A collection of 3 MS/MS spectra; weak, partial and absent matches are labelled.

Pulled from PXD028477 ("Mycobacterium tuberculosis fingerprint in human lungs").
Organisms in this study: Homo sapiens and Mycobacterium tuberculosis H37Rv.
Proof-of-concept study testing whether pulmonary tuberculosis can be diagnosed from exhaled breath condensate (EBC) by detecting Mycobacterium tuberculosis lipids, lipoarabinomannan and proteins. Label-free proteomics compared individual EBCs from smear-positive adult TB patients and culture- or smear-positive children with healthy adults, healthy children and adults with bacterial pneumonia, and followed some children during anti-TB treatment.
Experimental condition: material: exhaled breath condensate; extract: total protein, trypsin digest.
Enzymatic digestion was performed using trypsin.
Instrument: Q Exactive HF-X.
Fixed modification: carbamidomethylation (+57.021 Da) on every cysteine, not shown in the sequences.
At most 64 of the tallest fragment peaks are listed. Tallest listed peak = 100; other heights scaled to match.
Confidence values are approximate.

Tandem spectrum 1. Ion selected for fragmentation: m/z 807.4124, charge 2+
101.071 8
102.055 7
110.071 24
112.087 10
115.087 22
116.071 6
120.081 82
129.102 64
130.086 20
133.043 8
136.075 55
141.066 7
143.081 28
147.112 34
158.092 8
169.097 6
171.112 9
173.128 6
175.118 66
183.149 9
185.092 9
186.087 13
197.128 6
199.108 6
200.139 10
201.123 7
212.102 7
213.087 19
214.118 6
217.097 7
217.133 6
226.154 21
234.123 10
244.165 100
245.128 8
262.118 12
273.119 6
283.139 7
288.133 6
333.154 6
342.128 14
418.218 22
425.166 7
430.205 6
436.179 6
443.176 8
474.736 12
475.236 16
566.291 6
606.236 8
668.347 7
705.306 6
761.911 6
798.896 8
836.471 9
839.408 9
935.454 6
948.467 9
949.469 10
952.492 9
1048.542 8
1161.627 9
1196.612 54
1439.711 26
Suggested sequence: FNRPFLCILYDR (0.99)
Chemical formula: C75H112N20O18S
Calculated monoisotopic mass: 1612.8184 Da
From protein: Alpha-1-antiproteinase (SERPINA1, P34955)
Measured neutral mass: 1612.810 Da
Peptide ends: one end was not made by the enzyme
Ions assigned:
112.09  imm. R-NH3
120.08  imm. F
133.04  imm. C(cam)
136.08  imm. Y
158.09  y1-NH3
175.12  y1
234.12  a2
262.12  b2
273.12  y2-NH3
418.22  b3
436.18  y3-NH3
566.29  y4
668.35  y10-NH3^2+
798.90  prec-NH3^2+
839.41  y6
935.45  b7
952.49  y7
1048.54  b8
1161.63  b9
1196.61  y9
1439.71  b11

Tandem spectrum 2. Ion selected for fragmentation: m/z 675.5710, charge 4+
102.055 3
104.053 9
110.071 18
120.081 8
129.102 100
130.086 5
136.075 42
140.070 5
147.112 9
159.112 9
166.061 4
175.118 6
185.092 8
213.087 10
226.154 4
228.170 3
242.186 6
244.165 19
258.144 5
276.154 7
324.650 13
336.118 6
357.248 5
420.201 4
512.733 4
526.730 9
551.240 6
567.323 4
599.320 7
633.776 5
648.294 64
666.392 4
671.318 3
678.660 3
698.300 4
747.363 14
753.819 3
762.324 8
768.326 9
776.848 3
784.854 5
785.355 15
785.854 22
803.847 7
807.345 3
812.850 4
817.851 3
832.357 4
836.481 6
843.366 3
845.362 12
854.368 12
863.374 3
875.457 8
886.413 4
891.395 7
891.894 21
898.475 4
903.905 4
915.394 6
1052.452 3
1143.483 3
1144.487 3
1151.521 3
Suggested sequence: (+27.99)-HTTERDFHVDEQTTVKVPMMNR (0.80)
Measured neutral mass: 2698.255 Da
Ions assigned:
102.06  imm. E
104.05  imm. M
110.07  imm. H
120.08  imm. F
166.06  b1
175.12  y1
324.65  y5^2+
420.20  y3
526.73  b8^2+
551.24  y4
633.78  b10^2+
648.29  y5
671.32  prec-NH3^4+
698.30  b11^2+
747.36  y6
753.82  b12-NH3^2+
762.32  b12^2+
768.33  b6
803.85  b13-H2O^2+
812.85  b13^2+
854.37  b14-H2O^2+
863.37  b14^2+
875.46  y7
903.91  b15-H2O^2+
915.39  b7
1052.45  b8
1151.52  b9

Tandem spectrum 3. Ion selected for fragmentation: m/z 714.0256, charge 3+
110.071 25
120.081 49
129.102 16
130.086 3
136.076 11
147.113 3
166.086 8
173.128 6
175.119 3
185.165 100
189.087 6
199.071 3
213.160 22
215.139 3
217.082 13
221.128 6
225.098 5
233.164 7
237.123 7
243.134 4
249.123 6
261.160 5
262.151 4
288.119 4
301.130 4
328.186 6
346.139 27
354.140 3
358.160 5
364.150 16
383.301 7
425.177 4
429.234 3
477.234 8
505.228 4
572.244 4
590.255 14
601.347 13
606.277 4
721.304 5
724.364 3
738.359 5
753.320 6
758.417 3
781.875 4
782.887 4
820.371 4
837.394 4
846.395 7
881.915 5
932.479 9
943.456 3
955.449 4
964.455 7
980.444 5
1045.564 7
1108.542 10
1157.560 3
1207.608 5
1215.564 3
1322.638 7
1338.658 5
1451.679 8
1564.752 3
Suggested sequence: LVDTFLEDVKNLYHSEAF (0.99)
Chemical formula: C99H146N22O31
Calculated monoisotopic mass: 2139.0524 Da
From protein: Alpha-1-antiproteinase (SERPINA1, P34955)
Measured neutral mass: 2139.055 Da
Peptide ends: one end was not made by the enzyme
Ions assigned:
110.07  imm. H
120.08  imm. F
136.08  imm. Y
166.09  y1
185.17  a2
189.09  int(DT-CO)
199.07  int(DT-H2O)
213.16  b2
215.14  int(LE-CO)
217.08  int(DT)
221.13  int(TF-CO)
225.10  int(HS)
233.16  int(FL-CO)
237.12  y2
243.13  int(LE)
249.12  int(TF)
261.16  int(FL)
288.12  int(SEA)
301.13  int(YH)
328.19  b3
346.14  int(DTF-H2O)
354.14  int(HSE)
358.16  int(LED)
364.15  int(DTF)
425.18  int(HSEA)
429.23  b4
477.23  int(DTFL)
505.23  int(FLED)
572.24  y5-H2O
590.26  y5
753.32  y6
782.89  y13^2+
955.45  y16-H2O^2+
964.46  y16^2+
980.44  y8
1108.54  y9
1207.61  y10
1322.64  y11
1451.68  y12
1564.75  y13